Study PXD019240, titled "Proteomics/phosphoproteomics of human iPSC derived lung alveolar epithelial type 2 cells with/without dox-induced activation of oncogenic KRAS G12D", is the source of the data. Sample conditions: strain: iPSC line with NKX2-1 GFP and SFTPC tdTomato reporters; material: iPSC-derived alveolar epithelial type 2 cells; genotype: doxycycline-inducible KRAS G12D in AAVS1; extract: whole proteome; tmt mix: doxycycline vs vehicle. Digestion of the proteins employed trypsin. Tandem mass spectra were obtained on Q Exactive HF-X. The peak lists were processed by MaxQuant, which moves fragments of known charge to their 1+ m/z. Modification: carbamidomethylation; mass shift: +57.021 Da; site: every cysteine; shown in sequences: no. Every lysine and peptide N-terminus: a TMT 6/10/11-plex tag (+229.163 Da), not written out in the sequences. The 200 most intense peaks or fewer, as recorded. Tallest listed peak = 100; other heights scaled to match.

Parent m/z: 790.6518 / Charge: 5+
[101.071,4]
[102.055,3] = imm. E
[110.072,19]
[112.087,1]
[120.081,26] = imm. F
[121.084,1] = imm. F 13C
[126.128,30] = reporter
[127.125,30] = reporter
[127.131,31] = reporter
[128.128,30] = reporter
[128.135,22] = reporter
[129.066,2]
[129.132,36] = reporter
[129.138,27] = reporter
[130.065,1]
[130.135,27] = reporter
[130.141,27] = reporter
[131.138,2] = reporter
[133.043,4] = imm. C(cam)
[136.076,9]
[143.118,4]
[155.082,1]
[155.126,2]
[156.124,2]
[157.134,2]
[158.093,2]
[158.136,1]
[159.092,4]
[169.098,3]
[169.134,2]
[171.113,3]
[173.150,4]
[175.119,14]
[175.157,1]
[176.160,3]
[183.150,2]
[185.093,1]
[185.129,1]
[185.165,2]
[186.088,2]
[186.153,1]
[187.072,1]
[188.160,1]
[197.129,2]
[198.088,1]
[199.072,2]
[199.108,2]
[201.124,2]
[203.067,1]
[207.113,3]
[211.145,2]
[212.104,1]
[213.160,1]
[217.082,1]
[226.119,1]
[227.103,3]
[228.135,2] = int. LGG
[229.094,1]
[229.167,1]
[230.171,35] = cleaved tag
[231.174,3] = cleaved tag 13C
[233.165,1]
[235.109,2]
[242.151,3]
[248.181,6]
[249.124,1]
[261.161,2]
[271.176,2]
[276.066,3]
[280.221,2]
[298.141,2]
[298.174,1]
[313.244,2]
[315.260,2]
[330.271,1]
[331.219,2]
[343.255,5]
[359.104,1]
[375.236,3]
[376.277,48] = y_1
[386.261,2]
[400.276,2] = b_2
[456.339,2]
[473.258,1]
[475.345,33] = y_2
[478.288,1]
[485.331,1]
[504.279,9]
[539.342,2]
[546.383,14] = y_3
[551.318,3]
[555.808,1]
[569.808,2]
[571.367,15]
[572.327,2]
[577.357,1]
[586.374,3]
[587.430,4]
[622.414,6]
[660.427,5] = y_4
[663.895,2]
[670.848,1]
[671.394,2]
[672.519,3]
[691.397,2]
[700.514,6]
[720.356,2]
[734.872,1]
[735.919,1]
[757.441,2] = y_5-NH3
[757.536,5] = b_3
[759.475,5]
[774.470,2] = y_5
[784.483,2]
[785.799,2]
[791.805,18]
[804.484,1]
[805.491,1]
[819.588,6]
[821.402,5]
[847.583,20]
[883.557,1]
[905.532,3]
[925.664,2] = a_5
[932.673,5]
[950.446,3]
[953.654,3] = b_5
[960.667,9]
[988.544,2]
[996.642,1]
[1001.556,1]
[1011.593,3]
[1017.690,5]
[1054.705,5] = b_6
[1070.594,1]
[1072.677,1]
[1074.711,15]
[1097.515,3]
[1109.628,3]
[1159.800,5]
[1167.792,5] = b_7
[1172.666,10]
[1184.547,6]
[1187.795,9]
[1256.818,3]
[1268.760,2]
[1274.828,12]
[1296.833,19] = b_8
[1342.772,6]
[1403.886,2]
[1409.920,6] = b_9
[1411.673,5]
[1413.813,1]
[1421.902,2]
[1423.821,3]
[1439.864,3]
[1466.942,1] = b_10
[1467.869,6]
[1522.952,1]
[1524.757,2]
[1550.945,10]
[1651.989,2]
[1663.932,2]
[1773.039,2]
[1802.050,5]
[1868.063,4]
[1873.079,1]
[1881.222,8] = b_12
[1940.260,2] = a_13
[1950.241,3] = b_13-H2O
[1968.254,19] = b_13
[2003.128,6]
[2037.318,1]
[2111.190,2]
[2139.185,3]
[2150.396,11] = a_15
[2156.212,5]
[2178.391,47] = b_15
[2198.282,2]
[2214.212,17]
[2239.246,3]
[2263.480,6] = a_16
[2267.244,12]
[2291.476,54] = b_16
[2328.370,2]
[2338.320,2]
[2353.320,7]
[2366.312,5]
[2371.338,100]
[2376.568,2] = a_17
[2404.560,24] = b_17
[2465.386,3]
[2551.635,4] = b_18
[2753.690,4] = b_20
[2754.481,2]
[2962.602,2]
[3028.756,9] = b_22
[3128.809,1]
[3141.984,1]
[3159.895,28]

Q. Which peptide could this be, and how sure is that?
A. GIKPVTLELGGKSPLIIFSDCDM(+15.99)NNAVK
Estimated confidence: 0.99

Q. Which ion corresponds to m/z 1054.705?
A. m/z 1054.705 corresponds to b_6, i.e. the first 6 residues (GIKPVT), charge 1+.

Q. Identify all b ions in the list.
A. b2, b3, b5, b6, b7, b8, b9, b10, b12, b13, b15, b16, b17, b18, b20 and b22.

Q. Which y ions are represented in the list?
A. y1, y2, y3, y4 and y5.

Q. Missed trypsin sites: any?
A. 1, located after K12.